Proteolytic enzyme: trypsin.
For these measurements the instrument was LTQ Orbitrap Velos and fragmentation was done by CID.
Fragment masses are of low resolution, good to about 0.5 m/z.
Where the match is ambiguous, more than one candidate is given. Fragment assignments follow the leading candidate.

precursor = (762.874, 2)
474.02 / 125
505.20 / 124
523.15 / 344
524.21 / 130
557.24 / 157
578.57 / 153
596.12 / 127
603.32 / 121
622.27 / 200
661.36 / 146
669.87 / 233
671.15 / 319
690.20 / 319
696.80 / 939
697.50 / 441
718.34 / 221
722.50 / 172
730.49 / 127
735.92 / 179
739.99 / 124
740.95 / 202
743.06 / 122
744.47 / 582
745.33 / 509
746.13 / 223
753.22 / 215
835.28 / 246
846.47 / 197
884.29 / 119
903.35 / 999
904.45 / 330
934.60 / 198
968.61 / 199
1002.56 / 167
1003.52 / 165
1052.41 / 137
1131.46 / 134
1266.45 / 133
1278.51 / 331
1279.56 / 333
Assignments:
474.02  y4
505.20  b4-18
523.15  b4
524.21  b4 13C
603.32  y5
622.27  b5
661.36  b6-18
690.20  y6
718.34  b7-18
835.28  b8
846.47  y8
903.35  y9
904.45  y9 13C
1002.56  y10
1131.46  y11
1278.51  y12
1279.56  b12
Best hit: VM[Oxidation]FEVGGVSEEVAR
Est. probability: 0.99
Alternative assignments: none
Modifications: oxidation on M2; Elemental formula: C65H105N17O23S; Share of listed intensity explained: 44%; Cleavages seen: 9 of 13; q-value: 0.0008; Precursor neutral mass: 1523.733 Da